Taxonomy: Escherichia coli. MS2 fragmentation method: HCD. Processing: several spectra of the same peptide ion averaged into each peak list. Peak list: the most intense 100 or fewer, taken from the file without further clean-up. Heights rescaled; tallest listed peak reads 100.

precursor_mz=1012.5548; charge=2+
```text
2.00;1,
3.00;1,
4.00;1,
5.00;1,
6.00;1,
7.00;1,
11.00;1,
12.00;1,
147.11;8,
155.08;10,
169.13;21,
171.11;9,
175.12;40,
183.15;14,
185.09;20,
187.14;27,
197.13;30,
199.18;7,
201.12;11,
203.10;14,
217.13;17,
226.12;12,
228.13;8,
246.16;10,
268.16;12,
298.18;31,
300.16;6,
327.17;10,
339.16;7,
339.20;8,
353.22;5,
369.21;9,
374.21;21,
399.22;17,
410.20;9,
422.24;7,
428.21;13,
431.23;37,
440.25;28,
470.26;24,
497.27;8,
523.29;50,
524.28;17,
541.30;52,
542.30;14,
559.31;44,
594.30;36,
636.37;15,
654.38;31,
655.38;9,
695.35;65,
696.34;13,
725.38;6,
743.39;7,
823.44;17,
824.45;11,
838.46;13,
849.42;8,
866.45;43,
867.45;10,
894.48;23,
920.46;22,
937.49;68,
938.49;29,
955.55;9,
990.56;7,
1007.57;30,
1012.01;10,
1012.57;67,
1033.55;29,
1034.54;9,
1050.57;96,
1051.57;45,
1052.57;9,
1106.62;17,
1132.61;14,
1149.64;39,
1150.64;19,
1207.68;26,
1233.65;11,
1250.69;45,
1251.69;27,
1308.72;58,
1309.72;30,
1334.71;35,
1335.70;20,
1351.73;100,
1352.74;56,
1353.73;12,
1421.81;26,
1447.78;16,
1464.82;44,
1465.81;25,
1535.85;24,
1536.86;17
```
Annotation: 175.12 y1; 185.09 b2-18; 203.10 b2; 246.16 y2; 298.18 b3-18; 374.21 y4; 399.22 b4-18; 431.23 y5; 470.26 b5-18; 541.30 b6-18; 542.30 b6-18 isotope; 559.31 b6; 594.30 y6; 654.38 b7-18; 655.38 b7-18 isotope; 695.35 y7; 696.34 y7 isotope; 849.42 y8-18; 920.46 y9-18; 955.55 b10-18; 1012.57 prec^2; 1033.55 y10-18; 1034.54 y10-18 isotope; 1132.61 y11-18; 1233.65 y12-18; 1334.71 y13-18; 1335.70 y13-17; 1447.78 y14-18
Candidate: TTLTAAITTVLAK[Carboxy]TYGGAAR
Conf.: 0.90
PTMs: carboxylation on K13 | Explained intensity: 34% | Bonds covered: 8 of 19